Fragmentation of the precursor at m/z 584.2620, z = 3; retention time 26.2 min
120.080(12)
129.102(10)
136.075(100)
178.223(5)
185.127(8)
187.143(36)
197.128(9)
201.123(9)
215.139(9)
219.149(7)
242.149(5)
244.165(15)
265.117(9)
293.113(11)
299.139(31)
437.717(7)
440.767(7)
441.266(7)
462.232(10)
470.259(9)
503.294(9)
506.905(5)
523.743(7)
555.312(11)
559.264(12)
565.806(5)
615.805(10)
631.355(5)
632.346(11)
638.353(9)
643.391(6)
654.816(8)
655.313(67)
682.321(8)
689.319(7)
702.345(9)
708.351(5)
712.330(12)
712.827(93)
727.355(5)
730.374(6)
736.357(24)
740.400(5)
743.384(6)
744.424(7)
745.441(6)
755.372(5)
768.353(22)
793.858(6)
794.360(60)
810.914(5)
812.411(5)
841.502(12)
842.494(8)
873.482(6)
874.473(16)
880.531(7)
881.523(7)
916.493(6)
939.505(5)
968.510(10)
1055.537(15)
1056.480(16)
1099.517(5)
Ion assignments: y1+ = 185.127; y2+ = 242.149; y4+ = 462.232; y6+ = 682.321; y10+ = 1056.480; y12++ = 655.313; y13++ = 712.827; y14++ = 794.360; a2+ = 299.139; Imm-Y = 136.075
Ranking:
#1 YYDSR[Label:13C(6)15N(4)]PGGYGYGYGR[Label:13C(6)15N(4)] (99%)
PTMs: a heavy SILAC label on R5 and a heavy SILAC label on R15
Formula: C67[13C]12H103N13[15N]8O24
Matched intensity: 45%
Bonds covered: 8 of 14
Protein match: RNA-binding protein 3 (RBM3, P98179)
Organism: Homo sapiens

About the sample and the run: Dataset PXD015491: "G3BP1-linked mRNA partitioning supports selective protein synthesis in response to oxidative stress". Sample source (organism): Homo sapiens. Sample details: strain: PC-3; material: cells; extract: streptavidin pull-down of APEX-biotinylated proteins; silac mix: light empty-vector APEX control and heavy APEX-G3BP1. The peptides result from digestion with trypsin. These are HCD spectra acquired on Orbitrap Fusion Lumos.